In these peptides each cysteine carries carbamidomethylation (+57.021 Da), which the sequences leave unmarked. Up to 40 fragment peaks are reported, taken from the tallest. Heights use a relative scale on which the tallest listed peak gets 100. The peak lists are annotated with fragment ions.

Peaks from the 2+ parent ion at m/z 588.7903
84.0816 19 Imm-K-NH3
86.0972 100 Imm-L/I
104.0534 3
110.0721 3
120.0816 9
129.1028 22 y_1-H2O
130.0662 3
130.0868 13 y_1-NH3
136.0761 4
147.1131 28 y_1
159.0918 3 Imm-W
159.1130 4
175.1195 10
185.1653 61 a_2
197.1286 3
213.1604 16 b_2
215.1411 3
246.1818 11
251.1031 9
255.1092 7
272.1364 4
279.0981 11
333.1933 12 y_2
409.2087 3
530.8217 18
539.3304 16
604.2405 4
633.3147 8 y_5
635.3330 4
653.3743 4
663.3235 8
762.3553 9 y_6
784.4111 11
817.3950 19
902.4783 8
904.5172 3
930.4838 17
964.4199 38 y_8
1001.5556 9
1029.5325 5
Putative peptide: VISDEGGWWK, probability 99%
Elemental formula: C55H77N13O16
Monoisotopic mass: 1175.5611 Da
Precursor error: +4.2 ppm
Cleavages seen: 5 of 9
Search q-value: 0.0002
Source protein: Src-like-adapter (Sla, Q60898)
Order taken from the database: V1-I2, S3-D4, G6-W8

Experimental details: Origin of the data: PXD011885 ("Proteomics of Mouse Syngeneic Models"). The sample was prepared from Mus musculus. Lysis in 100 mM sodium carbonate; 20,000 g pellet as membrane fraction solubilised in RIPA; FASP digestion with trypsin/LysC; nano-LC C18 EASY-Spray column on Q Exactive, label-free (LFQ). The sample: strain: EL4; tumor type: T cell lymphoma; extract: membrane-enriched fraction. The protease here was trypsin. Precursors were fragmented using HCD; instrument: Q Exactive.